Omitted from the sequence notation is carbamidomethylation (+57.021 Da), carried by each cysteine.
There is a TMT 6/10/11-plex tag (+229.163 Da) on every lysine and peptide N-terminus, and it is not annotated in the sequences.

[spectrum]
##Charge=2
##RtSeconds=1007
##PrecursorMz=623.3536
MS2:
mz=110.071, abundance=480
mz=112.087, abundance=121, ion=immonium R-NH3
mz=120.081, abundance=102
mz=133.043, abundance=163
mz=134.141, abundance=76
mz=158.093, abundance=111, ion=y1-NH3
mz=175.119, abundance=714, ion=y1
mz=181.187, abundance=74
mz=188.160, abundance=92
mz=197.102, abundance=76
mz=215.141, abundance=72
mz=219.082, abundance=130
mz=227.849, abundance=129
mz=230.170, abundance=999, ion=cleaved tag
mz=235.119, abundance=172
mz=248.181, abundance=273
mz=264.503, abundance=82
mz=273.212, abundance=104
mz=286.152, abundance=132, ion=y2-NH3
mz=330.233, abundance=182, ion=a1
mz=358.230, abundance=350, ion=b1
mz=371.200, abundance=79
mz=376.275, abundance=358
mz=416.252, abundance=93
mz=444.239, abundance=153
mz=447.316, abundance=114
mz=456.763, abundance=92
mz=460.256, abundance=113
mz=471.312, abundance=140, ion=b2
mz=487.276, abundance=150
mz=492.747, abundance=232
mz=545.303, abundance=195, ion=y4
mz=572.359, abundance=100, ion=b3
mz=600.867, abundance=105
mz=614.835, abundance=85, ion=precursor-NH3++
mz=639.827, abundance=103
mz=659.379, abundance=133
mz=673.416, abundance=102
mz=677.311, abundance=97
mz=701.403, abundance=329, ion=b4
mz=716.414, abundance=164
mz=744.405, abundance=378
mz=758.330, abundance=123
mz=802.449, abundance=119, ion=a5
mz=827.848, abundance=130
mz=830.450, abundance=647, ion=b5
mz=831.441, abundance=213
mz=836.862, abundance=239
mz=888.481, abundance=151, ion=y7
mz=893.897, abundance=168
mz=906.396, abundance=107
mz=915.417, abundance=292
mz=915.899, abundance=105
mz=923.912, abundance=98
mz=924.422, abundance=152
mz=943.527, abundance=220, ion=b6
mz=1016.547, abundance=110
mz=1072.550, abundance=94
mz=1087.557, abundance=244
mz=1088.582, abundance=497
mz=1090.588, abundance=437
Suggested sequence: QLTEEIQR 98%
Mods: only the fixed ones | Mass error: -0.1 ppm | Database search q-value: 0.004 | Protein's organism: Homo sapiens | Stretches of unproven order: none

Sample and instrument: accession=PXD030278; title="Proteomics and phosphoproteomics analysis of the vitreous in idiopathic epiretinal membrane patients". Species sampled: Homo sapiens. Conditions of this sample: material: vitreous humor. Cleavage enzyme: trypsin. These are HCD spectra acquired on Orbitrap Exploris 480.